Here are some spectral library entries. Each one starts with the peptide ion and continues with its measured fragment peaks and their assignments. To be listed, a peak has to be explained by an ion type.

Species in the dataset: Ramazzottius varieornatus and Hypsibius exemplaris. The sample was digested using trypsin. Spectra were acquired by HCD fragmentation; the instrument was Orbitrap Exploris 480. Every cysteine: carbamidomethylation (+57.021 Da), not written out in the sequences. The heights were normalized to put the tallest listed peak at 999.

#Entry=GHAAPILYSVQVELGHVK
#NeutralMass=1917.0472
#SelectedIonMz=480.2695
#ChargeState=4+
[159.113]=414 <internal SV-CO>
[167.092]=123 <a2>
[187.108]=229 <internal SV>
[195.088]=237 <b2>
[217.612]=186 <b5++>
[223.108]=292 <internal YS-CO>
[228.134]=222 <y6+++>
[233.092]=136 <internal YS-H2O>
[246.181]=152 <y2>
[251.103]=277 <internal YS>
[266.126]=440 <b3>
[282.179]=90 <internal API>
[315.166]=197 <internal SVQ>
[337.162]=926 <b4>
[434.215]=548 <b5>
[440.263]=307 <y4>
[446.254]=189 <y8-H2O++>
[446.751]=323 <y8-NH3++>
[519.303]=189 <a6>
[547.299]=999 <b6>
[553.348]=351 <y5>
[629.842]=90 <y11++>
[660.384]=356 <b7>
[682.387]=484 <y6>
[781.455]=675 <y7>
[892.490]=374 <y8-NH3>
[909.521]=459 <y8>
[1095.615]=257 <y10>
Conf.: high